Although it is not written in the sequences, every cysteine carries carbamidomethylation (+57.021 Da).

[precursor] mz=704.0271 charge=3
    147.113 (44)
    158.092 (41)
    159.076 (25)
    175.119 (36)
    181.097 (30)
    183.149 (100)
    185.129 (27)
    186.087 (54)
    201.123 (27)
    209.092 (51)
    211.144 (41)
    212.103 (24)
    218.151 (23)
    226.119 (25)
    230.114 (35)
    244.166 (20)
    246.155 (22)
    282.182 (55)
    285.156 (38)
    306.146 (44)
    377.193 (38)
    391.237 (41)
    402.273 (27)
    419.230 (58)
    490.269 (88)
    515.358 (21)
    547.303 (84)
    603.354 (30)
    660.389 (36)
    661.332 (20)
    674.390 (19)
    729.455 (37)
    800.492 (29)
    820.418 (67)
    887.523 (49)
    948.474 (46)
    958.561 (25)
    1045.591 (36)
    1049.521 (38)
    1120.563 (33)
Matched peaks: y1 at 175.119; y2 at 246.155; y3 at 377.193; y5 at 547.303; y6 at 660.389; y7 at 820.418; y8 at 948.474; y9 at 1049.521; y10 at 1120.563; b2 at 209.092; b3 at 306.146; b4 at 419.230; b5 at 490.269; b6 at 603.354; b7 at 674.390; y1-NH3 at 158.092; a2 at 181.097; a4 at 391.237; int PL-CO at 183.149; int LA at 185.129; int GQ at 186.087; int PL at 211.144; int TQ-H2O at 212.103; int TQ at 230.114; int PLA at 282.182
Candidate peptides:
* [Gln->pyro-Glu]-QPPLALAMGQATQCLGLMAR (0.99)
Chemical formula: C90H152N26O26S3 | Explained intensity: 72% | Backbone bonds with an ion: 15 of 19 | From protein: Ran-binding protein 9 (RANBP9, Q96S59) | Precursor neutral mass: 2109.059 Da

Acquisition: The biological material was derived from Homo sapiens. The digest was prepared with trypsin. Fragmentation mode: HCD.